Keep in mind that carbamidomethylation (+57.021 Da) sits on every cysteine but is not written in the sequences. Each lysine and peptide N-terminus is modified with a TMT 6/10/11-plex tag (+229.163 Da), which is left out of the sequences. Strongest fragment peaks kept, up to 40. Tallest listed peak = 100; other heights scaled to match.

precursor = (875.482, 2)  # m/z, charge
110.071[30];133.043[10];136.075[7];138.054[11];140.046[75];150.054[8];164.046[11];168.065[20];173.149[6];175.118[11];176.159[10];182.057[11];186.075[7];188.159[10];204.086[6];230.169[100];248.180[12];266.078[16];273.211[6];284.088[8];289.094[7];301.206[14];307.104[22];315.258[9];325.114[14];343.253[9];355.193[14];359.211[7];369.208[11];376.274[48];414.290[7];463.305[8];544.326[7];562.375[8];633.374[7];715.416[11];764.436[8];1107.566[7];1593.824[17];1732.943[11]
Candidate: ISNVIDDSDVSK, probability 0.99
Modifications: only the fixed ones; Molecular formula: C69[13C]8H130N16[15N]2O27; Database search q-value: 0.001; Protein's organism: Nematostella vectensis; Neutral mass: 1748.949 Da; Specificity: one end was not made by the enzyme
Peak identities: 230.169: intact tag | 315.258: a1 | 343.253: b1 | 376.274: y1 | 463.305: y2 | 544.326: b3 | 562.375: y3 | 764.436: y5 | 1107.566: y8

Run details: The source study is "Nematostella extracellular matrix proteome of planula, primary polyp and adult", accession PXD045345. The sample was sourced from Nematostella vectensis. Recorded for this sample: material: decellularized mesoglea (extracellular matrix). The peptides come from proteins digested with trypsin. Tandem mass spectra were obtained on Q Exactive.